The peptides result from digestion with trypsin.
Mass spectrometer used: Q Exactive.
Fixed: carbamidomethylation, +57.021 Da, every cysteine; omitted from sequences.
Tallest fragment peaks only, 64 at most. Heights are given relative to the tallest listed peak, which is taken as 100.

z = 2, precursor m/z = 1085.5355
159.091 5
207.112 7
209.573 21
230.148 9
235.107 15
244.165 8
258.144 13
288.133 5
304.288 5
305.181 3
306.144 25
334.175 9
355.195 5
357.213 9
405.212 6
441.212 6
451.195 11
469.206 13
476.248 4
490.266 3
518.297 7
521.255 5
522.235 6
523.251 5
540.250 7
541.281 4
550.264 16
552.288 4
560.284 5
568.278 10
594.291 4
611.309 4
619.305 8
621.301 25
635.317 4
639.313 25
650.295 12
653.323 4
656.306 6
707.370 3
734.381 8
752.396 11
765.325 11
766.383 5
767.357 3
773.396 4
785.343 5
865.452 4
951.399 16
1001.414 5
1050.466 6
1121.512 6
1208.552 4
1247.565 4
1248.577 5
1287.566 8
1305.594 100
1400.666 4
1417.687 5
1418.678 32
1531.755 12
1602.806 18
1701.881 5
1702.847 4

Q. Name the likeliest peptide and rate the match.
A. SFAYVAIIPSAVWDESETGK
Posterior probability: 0.99
Close rivals: none

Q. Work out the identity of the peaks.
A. 305.181 y3; 521.255 y5; 650.295 y6; 765.325 y7; 951.399 y8; 1050.466 y9; 1121.512 y10; 1208.552 y11; 1305.594 y12; 1418.678 y13; 1531.755 y14; 766.383 y14^2; 1602.806 y15; 1701.881 y16; 235.107 b2; 306.144 b3; 469.206 b4; 568.278 b5; 639.313 b6; 752.396 b7; 1400.666 y13-H2O; 288.133 b3-H2O; 451.195 b4-H2O; 550.264 b5-H2O; 621.301 b6-H2O; 734.381 b7-H2O; 207.112 a2; 441.212 a4; 258.144 int SAV; 334.175 int AYV; 355.195 int PSAV; 405.212 int AYVA; 656.306 int PSAVWD; 159.091 W immonium